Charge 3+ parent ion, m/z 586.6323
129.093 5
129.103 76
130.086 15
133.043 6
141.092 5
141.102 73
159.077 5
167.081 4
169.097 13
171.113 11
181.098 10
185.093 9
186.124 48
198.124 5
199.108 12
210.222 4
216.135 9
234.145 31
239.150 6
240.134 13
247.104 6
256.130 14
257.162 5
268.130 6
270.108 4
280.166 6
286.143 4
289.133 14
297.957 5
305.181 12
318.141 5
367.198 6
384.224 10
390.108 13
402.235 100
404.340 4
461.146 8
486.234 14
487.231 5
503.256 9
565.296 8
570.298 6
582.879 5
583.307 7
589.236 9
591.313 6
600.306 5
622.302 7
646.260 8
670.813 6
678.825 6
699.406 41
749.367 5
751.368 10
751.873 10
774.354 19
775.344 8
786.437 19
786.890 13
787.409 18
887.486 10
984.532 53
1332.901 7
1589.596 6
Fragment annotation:
y1-H2O 129.10
y1-NH3 130.09
immonium C(cam) 133.04
internal PA-CO 141.10
internal AS 159.08
internal SP-H2O 167.08
internal PA 169.10
internal PT-CO 171.11
internal PT-H2O 181.10
internal SP 185.09
b1 186.12
internal PT 199.11
y2-H2O 216.14
y2 234.15
b2-H2O 239.15
b2-NH3 240.13
internal PAS 256.13
b2 257.16
internal C[+57.0215]K 289.13
y3 305.18
y4-H2O 384.22
internal GGDC[+57.0215] 390.11
y4 402.24
b5 486.23
internal C[+57.0215]KPT 487.23
internal PTSPSL 583.31
b12++ 622.30
b6 646.26
b13++ 678.83
y7 699.41
y15++ 751.37
y15++ isotope 751.87
b7 774.35
y8 786.44
y16++ 786.89
y9 887.49
y10 984.53
Putative peptide: [+57.0215]-KAGGDC[+57.0215]KPTSPSLPASK - 75%; alternatively K[+57.0215]AGGDC[+57.0215]KPTSPSLPASK - 15%
The doubt is over which residue is modified.
Measured neutral mass: 1756.875 Da

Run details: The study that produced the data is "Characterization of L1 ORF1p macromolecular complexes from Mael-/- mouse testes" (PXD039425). This sample is of Mus musculus origin. Protease: trypsin. Fragment spectra were generated by HCD and measured on Q Exactive.